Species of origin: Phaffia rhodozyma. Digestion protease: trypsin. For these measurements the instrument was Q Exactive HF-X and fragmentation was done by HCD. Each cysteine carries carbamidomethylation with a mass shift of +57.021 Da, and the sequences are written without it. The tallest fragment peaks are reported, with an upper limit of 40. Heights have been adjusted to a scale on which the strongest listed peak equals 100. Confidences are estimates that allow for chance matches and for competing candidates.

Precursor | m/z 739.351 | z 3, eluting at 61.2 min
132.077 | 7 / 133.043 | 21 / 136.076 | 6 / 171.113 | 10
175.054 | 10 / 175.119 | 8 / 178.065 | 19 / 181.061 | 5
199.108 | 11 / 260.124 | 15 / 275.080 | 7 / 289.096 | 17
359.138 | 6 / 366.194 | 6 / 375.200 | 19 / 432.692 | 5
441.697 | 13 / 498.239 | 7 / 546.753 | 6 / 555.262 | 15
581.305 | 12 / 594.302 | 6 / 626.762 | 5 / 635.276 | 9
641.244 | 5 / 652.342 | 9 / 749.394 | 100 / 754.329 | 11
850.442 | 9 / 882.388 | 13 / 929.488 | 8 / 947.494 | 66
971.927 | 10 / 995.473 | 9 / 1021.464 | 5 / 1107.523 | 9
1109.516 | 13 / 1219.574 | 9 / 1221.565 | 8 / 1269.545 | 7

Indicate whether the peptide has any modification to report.
No, there is none to report.

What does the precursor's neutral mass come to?
2215.031 Da, found by subtracting 1.00728 from the m/z and multiplying the difference by 3.

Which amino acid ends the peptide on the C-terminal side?
Residue: arginine (R).

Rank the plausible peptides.
CQGTGHLQINCPTPATSFAR
Posterior probability: 99%
Runners-up: none

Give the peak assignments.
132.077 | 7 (?) / 133.043 | 21 (a1) / 136.076 | 6 (?) / 171.113 | 10 (internal-PT-CO)
175.054 | 10 (?) / 175.119 | 8 (y1) / 178.065 | 19 (?) / 181.061 | 5 (?)
199.108 | 11 (internal-PT) / 260.124 | 15 (internal-ATS) / 275.080 | 7 (internal-NC) / 289.096 | 17 (b2)
359.138 | 6 (internal-CPT) / 366.194 | 6 (y7-H2O^2) / 375.200 | 19 (y7^2) / 432.692 | 5 (b8-H2O^2)
441.697 | 13 (b8^2) / 498.239 | 7 (b9^2) / 546.753 | 6 (b10-NH3^2) / 555.262 | 15 (b10^2)
581.305 | 12 (y5) / 594.302 | 6 (?) / 626.762 | 5 (b11-NH3^2) / 635.276 | 9 (b11^2)
641.244 | 5 (b6) / 652.342 | 9 (y6) / 749.394 | 100 (y7) / 754.329 | 11 (b7)
850.442 | 9 (y8) / 882.388 | 13 (b8) / 929.488 | 8 (y9-H2O) / 947.494 | 66 (y9)
971.927 | 10 (?) / 995.473 | 9 (b9) / 1021.464 | 5 (b19^2) / 1107.523 | 9 (y10)
1109.516 | 13 (b10) / 1219.574 | 9 (?) / 1221.565 | 8 (y11) / 1269.545 | 7 (b11)

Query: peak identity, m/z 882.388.
m/z 882.388 is due to b8, that is, the first 8 residues (CQGTGHLQ), charge 1+.

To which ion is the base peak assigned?
It is y7 at m/z 749.394: the last 7 residues (PATSFAR), charge 1+.

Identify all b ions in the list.
b2, b6, b7, b8, b9, b10, b11 and b19.